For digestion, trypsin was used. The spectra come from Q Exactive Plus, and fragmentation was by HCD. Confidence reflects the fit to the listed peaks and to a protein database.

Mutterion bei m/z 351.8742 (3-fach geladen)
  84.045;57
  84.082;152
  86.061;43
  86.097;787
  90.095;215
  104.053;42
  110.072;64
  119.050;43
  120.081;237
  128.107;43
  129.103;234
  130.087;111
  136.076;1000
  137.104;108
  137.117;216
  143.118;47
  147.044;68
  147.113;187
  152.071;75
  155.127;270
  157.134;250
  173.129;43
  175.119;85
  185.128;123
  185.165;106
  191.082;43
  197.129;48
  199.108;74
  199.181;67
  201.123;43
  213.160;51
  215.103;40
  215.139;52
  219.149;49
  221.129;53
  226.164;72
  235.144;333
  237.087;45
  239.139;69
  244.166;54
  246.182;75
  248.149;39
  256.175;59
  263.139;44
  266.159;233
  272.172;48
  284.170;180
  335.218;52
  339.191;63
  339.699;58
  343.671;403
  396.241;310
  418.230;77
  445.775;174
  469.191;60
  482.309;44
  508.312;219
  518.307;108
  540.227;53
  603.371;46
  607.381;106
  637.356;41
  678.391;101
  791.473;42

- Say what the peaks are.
  155.127 y1
284.170 y2
678.391 y5
339.699 y5^2
791.473 y6
396.241 y6^2
445.775 y7^2
263.139 b2
137.117 y1-H2O
266.159 y2-H2O
235.144 a2
185.165 internal VL-CO
213.160 internal VL
508.312 internal LIR[Label:13C(6)15N(4)]D
84.045 immonium E-H2O
86.097 immonium L/I
136.076 immonium Y

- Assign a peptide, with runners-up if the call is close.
  YVLIR[Label:13C(6)15N(4)]DEK[Label:13C(6)15N(2)]
Estimated confidence: 99%

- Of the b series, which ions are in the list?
  b2.